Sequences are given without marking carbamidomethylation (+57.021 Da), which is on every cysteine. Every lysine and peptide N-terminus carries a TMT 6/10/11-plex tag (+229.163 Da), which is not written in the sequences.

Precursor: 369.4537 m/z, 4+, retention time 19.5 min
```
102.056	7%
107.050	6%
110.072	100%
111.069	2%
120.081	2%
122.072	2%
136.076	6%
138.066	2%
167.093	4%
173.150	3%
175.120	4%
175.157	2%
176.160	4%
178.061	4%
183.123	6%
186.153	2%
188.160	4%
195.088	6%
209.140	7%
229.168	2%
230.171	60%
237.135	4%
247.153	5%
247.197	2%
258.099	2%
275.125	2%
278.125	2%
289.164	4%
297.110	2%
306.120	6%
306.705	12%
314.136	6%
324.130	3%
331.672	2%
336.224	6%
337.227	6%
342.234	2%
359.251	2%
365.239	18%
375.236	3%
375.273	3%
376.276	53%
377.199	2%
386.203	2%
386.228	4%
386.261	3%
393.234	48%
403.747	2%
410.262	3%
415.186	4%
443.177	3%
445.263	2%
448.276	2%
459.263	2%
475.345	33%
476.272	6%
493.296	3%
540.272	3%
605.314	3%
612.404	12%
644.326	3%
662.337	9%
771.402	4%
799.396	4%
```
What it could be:
1) YM[+15.9949]EGHHVK 99%
PTMs: oxidation on M2 | Formula: C60[13C]8H105N15[15N]2O17S | Monoisotopic mass: 1473.7804 Da | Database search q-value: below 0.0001 | Protein match: Mitochondrial import inner membrane translocase subunit TIM50 (Timm50, Q9D880) | Position in protein: 225-232 | Residues the ladder does not order: none
Annotation: 102.056 [imm E], 110.072 [imm H], 136.076 [imm Y], 167.093 [GH-CO internal], 195.088 [GH internal], 209.140 [HV-CO internal], 230.171 [intact tag], 237.135 [HV internal], 275.125 [HH internal], 306.120 [EGH-H2O internal], 306.705 [y3++], 324.130 [EGH internal], 359.251 [y1-NH3+], 365.239 [a1+], 375.236 [y4++], 376.276 [y1+], 393.234 [b1+], 403.747 [y5++], 459.263 [y6-H2O++], 475.345 [y2+], 476.272 [b2-CH4SO+], 540.272 [b2+], 605.314 [b3-CH4SO+], 612.404 [y3+], 662.337 [b4-CH4SO+], 799.396 [b5-CH4SO+]

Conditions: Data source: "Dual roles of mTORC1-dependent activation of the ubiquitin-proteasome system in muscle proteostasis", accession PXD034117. Sample source (organism): Mus musculus. Experimental condition: material: skeletal muscle. Protease: trypsin. Spectra were acquired on Q Exactive HF.